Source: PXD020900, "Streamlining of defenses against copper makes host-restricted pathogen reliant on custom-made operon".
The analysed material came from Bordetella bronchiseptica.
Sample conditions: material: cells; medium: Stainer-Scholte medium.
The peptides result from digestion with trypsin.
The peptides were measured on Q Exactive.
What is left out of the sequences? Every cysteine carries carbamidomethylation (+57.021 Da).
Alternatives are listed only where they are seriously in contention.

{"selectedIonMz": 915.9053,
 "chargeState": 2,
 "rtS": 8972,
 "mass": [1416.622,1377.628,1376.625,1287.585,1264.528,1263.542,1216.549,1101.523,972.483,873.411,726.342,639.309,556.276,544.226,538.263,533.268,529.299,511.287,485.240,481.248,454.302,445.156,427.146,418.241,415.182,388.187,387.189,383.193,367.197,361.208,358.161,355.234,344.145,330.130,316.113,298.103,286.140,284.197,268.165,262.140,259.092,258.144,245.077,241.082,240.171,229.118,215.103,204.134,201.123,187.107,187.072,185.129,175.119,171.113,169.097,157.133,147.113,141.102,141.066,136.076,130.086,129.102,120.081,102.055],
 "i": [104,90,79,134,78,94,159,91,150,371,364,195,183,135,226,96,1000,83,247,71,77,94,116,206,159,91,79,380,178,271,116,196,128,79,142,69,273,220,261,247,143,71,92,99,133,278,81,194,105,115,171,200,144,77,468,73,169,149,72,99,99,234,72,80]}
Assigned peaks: {"y1": 147.113, "y2": 204.134, "y3": 367.197, "y5": 538.263, "y6": 639.309, "y7": 726.342, "y8": 873.411, "y9": 972.483, "y10": 1101.523, "y11": 1216.549, "y12": 1287.585, "y13": 1416.622, "b2": 187.072, "b3": 286.140, "b4": 415.182, "b5": 544.226, "y1-H2O": 129.102, "y1-NH3": 130.086, "y2-NH3": 187.107, "a3": 258.144, "a4": 387.189, "int(EAD-H2O)": 298.103, "int(EAD)": 316.113, "int(EEA)": 330.130, "int(DVE)": 344.145, "int(VEE)": 358.161, "int(EEAD)": 445.156, "E immonium": 102.055, "F immonium": 120.081, "Y immonium": 136.076}
Peptide candidates: {"ADVEEADEVFSTGNYGK": "99%"}
Chemical formula: C78H115N19O32
Mass error: +0.3 ppm
Share of listed intensity explained: 42%
Order not fixed by the main ion series: A1-D2, G13-N14
Further peaks fit a co-eluting peptide: ALVAVLENCQQADGSVR, charge 2, m/z 915.47; its peaks: y1 175.119, b2 185.129, b3 284.197, b4 355.234, y4 418.241, b5 454.302, y5 533.268, y11 1263.542, y12 1376.625